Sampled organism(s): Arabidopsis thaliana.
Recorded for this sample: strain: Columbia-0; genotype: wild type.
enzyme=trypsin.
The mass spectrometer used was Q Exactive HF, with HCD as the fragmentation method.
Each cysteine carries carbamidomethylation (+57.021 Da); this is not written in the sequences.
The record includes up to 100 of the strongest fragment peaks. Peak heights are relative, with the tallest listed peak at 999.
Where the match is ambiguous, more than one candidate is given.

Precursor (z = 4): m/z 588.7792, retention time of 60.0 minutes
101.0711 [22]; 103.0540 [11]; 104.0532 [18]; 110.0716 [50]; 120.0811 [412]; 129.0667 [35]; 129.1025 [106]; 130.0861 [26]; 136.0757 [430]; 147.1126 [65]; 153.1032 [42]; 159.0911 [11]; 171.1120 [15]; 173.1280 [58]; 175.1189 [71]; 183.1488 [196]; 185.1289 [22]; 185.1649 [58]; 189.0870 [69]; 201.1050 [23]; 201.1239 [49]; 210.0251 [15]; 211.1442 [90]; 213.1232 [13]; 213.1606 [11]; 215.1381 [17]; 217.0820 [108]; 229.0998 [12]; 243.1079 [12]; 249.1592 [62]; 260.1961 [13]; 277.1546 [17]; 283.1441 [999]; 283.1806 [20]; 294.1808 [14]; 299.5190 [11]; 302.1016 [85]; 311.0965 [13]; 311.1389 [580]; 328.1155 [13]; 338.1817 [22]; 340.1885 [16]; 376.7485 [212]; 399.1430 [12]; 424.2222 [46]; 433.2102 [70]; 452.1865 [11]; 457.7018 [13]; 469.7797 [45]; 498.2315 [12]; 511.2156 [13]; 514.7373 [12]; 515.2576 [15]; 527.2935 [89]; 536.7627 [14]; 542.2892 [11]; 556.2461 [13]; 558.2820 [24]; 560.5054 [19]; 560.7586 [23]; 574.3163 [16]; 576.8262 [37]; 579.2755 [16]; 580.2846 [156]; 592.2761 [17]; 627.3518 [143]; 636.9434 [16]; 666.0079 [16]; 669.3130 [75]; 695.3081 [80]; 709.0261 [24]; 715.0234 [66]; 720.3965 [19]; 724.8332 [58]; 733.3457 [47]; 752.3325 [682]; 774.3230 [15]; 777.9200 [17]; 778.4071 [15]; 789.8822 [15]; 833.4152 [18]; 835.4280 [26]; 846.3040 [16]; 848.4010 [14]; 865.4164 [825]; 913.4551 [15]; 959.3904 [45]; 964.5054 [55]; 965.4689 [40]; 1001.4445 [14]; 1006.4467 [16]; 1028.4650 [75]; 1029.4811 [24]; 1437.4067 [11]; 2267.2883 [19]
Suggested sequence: LPMSEESLQSAHEMAHNEAIK
ID confidence: probable
Other contenders: none found
Formula: C98H158N28O35S2; Calculated mass: 2351.0886 Da; Mass error: -0.4 ppm; Intensity explained: 12%; Cleavages seen: 10 of 20; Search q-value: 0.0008
Fragment assignments: immonium Q 101.07 | immonium M 104.05 | immonium H 110.07 | y1-H2O+ 129.10 | y1-NH3+ 130.09 | y1+ 147.11 | a2+ 183.15 | b2+ 211.14 | y2+ 260.20 | y20++++ 560.51 | y20++++ iso1 560.76 | y5+ 574.32 | y12++ 669.31 | y13-NH3++ 724.83 | y13++ 733.35 | b7+ 774.32 | y14++ 789.88 | y15++ 833.42 | y8+ 913.46
Likely co-fragmented peptide: FYLGDNQYR, charge 2, m/z 588.28; its peaks: y1+ 175.12 | b2+ 311.14 | y2+ 338.18 | b3+ 424.22 | y4+ 580.28 | y5+ 695.31 | y6+ 752.33 | y7+ 865.42